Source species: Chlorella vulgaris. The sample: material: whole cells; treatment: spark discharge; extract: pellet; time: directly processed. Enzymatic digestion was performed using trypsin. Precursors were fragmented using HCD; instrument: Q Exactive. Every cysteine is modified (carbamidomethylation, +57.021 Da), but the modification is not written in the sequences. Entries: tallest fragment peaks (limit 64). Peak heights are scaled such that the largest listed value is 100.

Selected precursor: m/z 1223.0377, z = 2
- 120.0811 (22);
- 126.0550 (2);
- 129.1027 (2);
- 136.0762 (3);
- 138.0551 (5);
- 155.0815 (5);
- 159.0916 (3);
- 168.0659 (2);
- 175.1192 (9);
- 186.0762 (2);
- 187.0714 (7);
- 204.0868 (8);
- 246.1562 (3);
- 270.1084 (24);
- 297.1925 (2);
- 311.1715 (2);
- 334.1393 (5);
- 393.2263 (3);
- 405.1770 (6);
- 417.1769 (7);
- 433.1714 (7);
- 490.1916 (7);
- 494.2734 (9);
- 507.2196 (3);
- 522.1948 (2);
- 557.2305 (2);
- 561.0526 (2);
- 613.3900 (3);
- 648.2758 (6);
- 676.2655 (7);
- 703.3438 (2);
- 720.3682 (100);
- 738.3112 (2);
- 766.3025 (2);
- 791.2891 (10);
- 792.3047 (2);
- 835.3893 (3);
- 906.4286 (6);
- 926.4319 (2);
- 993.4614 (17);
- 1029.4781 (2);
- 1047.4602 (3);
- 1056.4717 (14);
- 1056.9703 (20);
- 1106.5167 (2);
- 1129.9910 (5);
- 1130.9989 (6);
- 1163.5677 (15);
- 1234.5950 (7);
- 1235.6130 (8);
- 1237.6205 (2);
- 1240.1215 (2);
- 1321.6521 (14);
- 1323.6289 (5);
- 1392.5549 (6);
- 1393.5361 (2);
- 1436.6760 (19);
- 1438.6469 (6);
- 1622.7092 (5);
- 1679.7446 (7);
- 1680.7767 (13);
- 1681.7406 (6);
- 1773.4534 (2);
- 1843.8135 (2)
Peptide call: GEFPGDYGWDSAGLSADPETFAR, probability 99%
Chemical formula: C109H149N27O38 | Calculated monoisotopic mass: 2444.0557 Da | Share of listed intensity explained: 72% | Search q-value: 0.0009 | Protein match: Chlorophyll a-b binding protein, chloroplastic (D9Q98_002614, A0A9D4YZI8) | Location: 55-77 | Neutral mass: 2444.061 Da | Order taken from the database: G1-E2, P4-Y7, G8-W9, G13-L14, P18-E19
Fragment matches:
  720.3682 y6
  270.1084 int. PGD
  120.0811 imm(F)
  1056.9703 y20 2+ M+1
  1436.6760 y14
  993.4614 y9
  1163.5677 y11
  1056.4717 y20 2+
  1321.6521 y13
  175.1192 y1
  494.2734 y4
  1234.5950 y12
  490.1916 int. PGDYG
  187.0714 b2
  433.1714 int. PGDY
  417.1769 int. FPGD
  1679.7446 y16
  906.4286 y8
  1129.9910 y21 2+
  334.1393 b3
  155.0815 int. PG
  159.0916 imm(W)
  1047.4602 y20-H2O 2+
  835.3893 y7
  136.0762 imm(Y)
  393.2263 y3
  246.1562 y2
  766.3025 b7
  738.3112 a7
  703.3438 y6-NH3
  522.1948 int. DYGW